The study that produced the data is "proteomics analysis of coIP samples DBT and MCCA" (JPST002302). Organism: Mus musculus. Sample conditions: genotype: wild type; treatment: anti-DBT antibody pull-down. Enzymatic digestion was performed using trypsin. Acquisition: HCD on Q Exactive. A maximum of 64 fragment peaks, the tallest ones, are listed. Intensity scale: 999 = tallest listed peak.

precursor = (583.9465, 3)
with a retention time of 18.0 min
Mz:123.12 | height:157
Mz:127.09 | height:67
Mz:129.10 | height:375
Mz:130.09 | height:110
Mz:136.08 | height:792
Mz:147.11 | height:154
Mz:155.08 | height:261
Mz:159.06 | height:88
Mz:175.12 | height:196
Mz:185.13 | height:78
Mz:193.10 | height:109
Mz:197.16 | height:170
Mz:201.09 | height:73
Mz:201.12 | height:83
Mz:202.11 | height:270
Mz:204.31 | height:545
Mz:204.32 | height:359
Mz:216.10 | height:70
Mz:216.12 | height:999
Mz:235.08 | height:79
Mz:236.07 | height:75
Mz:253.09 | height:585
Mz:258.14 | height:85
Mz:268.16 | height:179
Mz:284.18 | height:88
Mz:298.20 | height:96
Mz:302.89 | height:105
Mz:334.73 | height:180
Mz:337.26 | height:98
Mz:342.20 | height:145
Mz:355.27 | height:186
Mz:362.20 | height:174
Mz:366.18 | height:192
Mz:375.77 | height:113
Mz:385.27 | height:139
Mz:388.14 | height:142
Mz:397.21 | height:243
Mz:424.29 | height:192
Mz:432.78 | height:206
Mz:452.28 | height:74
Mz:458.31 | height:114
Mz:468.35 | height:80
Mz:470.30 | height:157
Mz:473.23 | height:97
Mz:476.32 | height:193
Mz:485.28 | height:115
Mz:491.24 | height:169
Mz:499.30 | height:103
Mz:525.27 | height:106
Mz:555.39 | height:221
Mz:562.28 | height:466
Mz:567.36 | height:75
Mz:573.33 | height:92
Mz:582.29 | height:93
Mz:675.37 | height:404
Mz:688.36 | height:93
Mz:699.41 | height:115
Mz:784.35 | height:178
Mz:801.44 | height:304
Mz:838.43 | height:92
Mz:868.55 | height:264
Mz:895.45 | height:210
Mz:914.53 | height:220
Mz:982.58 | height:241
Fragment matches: 147.11 [y1 +K]; 362.20 [y3 +SQ]; 491.24 [y4 +E]; 562.28 [y5 +A]; 675.37 [y6 +L]; 838.43 [y7 +Y]; 895.45 [y8 +G]; 155.08 [b2 +[Delta:H(2)C(2)]-AG]; 268.16 [b3 +L]; 397.21 [b4 +E]; 525.27 [b5 +Q]; 582.29 [b6 +G]; 784.35 [b8 +SD]; 129.10 [y1-H2O]; 130.09 [y1-NH3]; 258.14 [y2-NH3]; 473.23 [y4-H2O]; 127.09 [a2]; 388.14 [internal QGSD]; 136.08 [imm Y]
Interpretation: [Delta:H(2)C(2)]-AGLEQGSDAGYLAESQK, probable, 85% / something else, unlikely, 15%
Mods: an acetaldehyde adduct on the N-terminus
Calculated mass: 1748.8217 Da
Intensity explained: 35%
Bonds covered: 13 of 16
Source protein: Trifunctional enzyme subunit alpha, mitochondrial (Hadha, Q8BMS1)
Position in protein: 310-326
Organism: Mus musculus
Neutral mass: 1748.818 Da
Order taken from the database: A1-G2, S7-D8, S15-Q16